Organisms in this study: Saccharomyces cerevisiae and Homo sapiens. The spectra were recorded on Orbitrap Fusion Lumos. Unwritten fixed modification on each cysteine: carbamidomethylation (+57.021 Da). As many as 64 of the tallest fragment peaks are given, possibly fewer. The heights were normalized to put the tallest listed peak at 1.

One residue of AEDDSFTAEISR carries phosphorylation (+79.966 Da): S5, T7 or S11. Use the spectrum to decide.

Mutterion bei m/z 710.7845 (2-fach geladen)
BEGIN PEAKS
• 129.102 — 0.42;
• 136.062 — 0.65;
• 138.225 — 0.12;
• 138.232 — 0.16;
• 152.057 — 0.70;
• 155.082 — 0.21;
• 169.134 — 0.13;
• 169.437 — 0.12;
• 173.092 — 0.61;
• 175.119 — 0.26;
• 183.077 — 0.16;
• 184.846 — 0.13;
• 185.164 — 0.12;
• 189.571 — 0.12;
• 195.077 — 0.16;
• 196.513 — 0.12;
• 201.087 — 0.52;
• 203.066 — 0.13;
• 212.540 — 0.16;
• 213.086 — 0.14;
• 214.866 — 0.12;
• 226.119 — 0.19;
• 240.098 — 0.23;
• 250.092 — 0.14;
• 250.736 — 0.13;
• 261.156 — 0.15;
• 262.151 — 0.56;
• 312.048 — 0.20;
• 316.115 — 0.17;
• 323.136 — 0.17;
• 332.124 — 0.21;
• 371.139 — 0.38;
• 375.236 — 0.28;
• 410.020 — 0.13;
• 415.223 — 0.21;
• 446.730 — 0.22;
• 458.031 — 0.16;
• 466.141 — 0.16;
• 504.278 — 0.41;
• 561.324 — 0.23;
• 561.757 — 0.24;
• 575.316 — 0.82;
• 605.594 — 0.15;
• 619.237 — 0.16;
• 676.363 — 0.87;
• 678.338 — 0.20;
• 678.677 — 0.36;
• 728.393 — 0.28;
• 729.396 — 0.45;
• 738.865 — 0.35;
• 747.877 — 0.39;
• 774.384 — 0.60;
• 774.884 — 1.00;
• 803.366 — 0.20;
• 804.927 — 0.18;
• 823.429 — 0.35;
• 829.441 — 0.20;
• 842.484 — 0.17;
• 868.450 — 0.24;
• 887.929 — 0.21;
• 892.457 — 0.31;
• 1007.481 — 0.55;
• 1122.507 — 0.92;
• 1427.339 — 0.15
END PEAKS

The modified residue is S5: AEDDS[Phospho]FTAEISR. Looking at y6 at 676.363 and y7 at 823.429, the match is with S5, not with T7. Modification at S5 explains y2 at 262.151, y5 at 575.316 and y6 at 676.363; modification at S11 does not.

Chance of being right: 0.99
Ion assignments: 173.092 = a2 | 175.119 = y1 | 183.077 = b2-H2O | 201.087 = b2 | 262.151 = y2 | 316.115 = b3 | 375.236 = y3 | 415.223 = int TAEI | 446.730 = y8-H3PO4++ | 504.278 = y4 | 561.757 = y10-H3PO4++ | 575.316 = y5 | 676.363 = y6 | 823.429 = y7 | 892.457 = y8-H3PO4 | 1007.481 = y9-H3PO4 | 1122.507 = y10-H3PO4